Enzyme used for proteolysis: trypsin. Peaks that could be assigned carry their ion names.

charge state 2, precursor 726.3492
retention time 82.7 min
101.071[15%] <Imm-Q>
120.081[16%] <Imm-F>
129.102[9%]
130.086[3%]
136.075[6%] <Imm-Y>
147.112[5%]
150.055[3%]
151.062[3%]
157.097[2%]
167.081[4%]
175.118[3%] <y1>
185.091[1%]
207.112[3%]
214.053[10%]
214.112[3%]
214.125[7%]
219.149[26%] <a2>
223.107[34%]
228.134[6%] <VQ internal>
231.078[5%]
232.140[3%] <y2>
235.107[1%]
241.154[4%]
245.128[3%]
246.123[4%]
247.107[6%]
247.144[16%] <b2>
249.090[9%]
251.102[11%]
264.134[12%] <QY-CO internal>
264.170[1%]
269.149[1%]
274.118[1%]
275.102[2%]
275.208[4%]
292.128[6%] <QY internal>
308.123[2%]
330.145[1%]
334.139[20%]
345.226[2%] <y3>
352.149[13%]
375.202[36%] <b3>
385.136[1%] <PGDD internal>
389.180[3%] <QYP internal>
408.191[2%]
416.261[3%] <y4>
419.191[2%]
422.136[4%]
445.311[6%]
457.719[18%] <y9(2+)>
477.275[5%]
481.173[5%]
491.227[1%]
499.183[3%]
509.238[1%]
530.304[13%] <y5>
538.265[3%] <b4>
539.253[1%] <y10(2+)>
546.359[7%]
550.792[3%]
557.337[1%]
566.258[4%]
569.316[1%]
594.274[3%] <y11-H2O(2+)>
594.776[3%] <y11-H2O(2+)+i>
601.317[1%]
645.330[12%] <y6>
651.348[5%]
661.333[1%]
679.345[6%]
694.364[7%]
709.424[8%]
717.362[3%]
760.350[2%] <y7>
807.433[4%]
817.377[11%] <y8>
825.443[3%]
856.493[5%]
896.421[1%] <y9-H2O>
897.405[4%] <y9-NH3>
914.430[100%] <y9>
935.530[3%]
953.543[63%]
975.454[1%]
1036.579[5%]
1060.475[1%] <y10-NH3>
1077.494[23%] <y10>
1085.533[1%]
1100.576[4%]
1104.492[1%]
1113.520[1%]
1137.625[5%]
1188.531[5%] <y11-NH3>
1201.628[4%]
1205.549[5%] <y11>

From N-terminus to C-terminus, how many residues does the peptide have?
It contains 13 residues.

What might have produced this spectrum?
FVQYPGDDNALGR
Match confidence: 99%
Other candidates: none in contention
Another precursor seems to contribute: SYTM[Oxidation]PFYTGLKK, charge 2, m/z 726.37; its peaks: y1 147.112 | b2 251.102 | y2 275.208 | b3 352.149 | y4 445.311 | b4 499.183 | y5 546.359 | y6 709.424 | y7 856.493 | y8 953.543 | y9 1100.576 | y10 1201.628